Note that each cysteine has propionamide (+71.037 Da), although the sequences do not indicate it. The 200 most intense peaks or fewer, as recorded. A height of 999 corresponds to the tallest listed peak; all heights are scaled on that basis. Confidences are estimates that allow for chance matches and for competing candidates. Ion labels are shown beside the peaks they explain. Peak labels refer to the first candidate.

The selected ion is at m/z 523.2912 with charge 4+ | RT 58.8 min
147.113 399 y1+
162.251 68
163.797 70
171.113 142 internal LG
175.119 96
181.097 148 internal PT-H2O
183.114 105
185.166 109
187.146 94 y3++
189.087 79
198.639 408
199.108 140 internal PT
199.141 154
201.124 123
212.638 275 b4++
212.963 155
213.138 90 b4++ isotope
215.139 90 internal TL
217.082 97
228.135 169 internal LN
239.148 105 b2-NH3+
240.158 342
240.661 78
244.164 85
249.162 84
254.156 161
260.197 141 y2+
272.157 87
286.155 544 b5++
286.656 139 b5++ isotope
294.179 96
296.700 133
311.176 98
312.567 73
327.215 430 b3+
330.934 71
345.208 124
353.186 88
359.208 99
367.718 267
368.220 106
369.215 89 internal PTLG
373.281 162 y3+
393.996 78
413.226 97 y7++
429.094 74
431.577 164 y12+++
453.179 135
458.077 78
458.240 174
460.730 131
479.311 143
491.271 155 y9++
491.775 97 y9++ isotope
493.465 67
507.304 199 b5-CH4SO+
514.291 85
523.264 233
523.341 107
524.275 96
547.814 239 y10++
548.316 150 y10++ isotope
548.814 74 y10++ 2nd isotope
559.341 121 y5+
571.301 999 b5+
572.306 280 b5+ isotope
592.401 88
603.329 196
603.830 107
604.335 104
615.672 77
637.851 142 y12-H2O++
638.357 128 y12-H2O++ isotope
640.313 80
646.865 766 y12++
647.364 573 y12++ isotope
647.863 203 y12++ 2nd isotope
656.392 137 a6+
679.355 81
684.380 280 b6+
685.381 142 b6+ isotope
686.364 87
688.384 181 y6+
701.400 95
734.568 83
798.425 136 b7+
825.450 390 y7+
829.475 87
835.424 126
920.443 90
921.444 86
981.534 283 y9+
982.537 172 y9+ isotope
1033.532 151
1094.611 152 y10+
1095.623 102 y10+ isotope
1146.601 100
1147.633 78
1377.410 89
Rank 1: VRAPM[Oxidation]LNPTLGVHEADLLK - firm, 99%
Mods: oxidation on M5
Chemical formula: C92H156N26O27S
Theoretical neutral mass: 2089.1354 Da
Mass error: +0.1 ppm
Matched intensity: 59%
Cleavages seen: 13 of 18
Observed mass: 2089.136 Da

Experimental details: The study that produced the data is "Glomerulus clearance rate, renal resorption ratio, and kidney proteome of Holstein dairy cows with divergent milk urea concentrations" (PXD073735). Organism of origin: Bos taurus. Conditions of this sample: strain: German Holstein; material: kidney cortex and medulla; medium: total mixed ration, 15% crude protein. Enzyme: trypsin. Analysis was carried out on Q Exactive HF.